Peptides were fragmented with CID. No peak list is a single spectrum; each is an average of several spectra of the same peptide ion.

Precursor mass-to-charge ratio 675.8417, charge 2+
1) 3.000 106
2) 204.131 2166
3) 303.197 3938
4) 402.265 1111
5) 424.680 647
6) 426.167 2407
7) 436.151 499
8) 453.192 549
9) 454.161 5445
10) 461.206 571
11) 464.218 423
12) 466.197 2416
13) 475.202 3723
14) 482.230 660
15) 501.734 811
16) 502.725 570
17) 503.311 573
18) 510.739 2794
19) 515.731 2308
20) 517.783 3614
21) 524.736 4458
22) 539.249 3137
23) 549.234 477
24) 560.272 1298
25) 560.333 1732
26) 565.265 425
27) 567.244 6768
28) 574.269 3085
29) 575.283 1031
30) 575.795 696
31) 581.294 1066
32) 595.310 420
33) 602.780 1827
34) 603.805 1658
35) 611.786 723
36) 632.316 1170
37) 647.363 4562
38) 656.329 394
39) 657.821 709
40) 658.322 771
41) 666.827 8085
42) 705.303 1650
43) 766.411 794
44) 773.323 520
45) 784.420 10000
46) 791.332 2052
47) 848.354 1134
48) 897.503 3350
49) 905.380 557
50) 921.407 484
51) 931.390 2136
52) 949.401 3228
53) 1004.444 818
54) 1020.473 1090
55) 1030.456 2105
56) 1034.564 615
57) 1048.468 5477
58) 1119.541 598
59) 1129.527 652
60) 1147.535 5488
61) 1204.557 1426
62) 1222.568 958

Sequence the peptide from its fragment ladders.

The uncharged mass of the precursor at m/z 675.8417 (2+) is 1349.669 Da.

The y series is read from the C-terminus and starts from water plus a proton (19.018):
y2 204.131: +185.113 = tentatively G + K, order unknown
y3 303.197: +99.066 = V
y4 402.265: +99.068 = V
y5 503.311: +101.046 = T
y6 560.333: +57.022 = G
y7 647.363: +87.030 = S
y8 784.420: +137.057 = H
y9 897.503: +113.083 = L/I
y10 1034.564: +137.061 = H
What remains between the final y ion and the whole peptide (MH+)? 316.11 = a gap of unknown composition

Reading the b ions from the N-terminus, with a proton (1.007) as the start:
b ion 454.161: +453.154 = a gap of unknown composition
b ion 567.244: +113.083 = L/I
b ion 791.332: +224.088 = tentatively H + S, order unknown
b ion 848.354: +57.022 = G
b ion 949.401: +101.047 = T
b ion 1048.468: +99.067 = V
b ion 1147.535: +99.067 = V
b ion 1204.557: +57.022 = G
Going from the last b ion to the whole peptide (MH+ minus water): 128.11 = K

These steps get as far as <gap 316.11>HLHSGTVVGK, leaving the gaps open. Each L may be isoleucine.

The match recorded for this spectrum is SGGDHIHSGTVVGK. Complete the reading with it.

Gap 316.11 -> SGGD (316.102)
Peptide mass: 1349.669 Da (calculated).

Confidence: 99%
Marked peaks: 204.13 = y2 +GK, 303.20 = y3 +V, 402.27 = y4 +V, 503.31 = y5 +T, 560.33 = y6 +G, 647.36 = y7 +S, 784.42 = y8 +H, 897.50 = y9 +I, 1034.56 = y10 +H, 517.78 = y10++, 603.81 = y12++ +GD, 632.32 = y13++ +G, 454.16 = b5, 567.24 = b6 +I, 791.33 = b8 +HS, 848.35 = b9 +G, 424.68 = b9++, 949.40 = b10 +T, 475.20 = b10++, 1048.47 = b11 +V, 524.74 = b11++, 1147.54 = b12 +V, 574.27 = b12++, 1204.56 = b13 +G, 602.78 = b13++, 766.41 = y8-H2O, 436.15 = b5-H2O, 549.23 = b6-H2O, 773.32 = b8-H2O, 931.39 = b10-H2O, 466.20 = b10-H2O++, 1030.46 = b11-H2O, 515.73 = b11-H2O++, 1129.53 = b12-H2O, 565.27 = b12-H2O++, 426.17 = a5, 539.25 = a6, 921.41 = a10, 1020.47 = a11, 1119.54 = a12, 666.83 = prec-H2O++